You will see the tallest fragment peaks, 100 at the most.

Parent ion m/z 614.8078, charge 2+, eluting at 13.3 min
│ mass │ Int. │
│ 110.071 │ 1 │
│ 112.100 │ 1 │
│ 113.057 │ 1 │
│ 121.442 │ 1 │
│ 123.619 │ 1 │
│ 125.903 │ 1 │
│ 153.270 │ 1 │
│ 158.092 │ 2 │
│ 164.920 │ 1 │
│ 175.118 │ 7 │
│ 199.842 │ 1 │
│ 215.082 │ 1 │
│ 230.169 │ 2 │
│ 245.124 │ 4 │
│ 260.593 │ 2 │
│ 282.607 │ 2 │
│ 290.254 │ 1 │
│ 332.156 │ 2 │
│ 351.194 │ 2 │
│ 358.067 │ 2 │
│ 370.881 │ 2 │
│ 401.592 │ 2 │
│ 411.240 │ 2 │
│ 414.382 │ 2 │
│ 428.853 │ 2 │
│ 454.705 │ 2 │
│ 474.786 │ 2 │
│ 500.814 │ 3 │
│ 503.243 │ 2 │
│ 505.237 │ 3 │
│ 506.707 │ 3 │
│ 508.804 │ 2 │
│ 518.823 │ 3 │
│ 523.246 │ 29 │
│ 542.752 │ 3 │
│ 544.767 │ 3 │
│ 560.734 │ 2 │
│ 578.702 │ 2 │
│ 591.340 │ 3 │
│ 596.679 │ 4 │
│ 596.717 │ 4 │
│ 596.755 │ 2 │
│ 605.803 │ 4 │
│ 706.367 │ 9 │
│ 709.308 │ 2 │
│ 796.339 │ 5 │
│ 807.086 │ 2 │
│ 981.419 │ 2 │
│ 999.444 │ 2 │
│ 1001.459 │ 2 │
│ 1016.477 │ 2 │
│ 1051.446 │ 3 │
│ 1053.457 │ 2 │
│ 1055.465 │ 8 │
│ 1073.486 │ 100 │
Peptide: [+304.2071]-QSADSSSSR
Assignment confidence: very strong, 98%
Close rivals: none close
Modifications: a TMTpro tag on the N-terminus; Theoretical neutral mass: 1227.6016 Da; Cleavages seen: 5 of 8; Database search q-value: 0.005; Protein: Apoptotic chromatin condensation inducer in the nucleus (Acin1, Q9JIX8); Location: 572-580; Taxon: Mus musculus; Precursor neutral mass: 1227.601 Da
Peaks accounted for:
ion	m/z
y1-NH3	158.092
y1	175.118
y2-NH3	245.124
y3-NH3	332.156
y5-H2O	505.237
y5	523.246
b3	591.340
parent-H2O²⁺	605.803
b4	706.367
y7	709.308
y8	796.339

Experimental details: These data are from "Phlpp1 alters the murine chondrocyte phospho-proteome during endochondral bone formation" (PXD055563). The sample was taken from Mus musculus. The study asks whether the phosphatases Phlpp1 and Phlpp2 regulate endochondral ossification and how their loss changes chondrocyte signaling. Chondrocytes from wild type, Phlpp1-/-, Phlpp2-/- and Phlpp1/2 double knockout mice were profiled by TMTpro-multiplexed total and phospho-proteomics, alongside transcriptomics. Sample conditions: material: chondrocytes; extract: total protein (unenriched); fraction: 12. Enzyme used for proteolysis: trypsin. Instrument for these spectra: Orbitrap Fusion Lumos.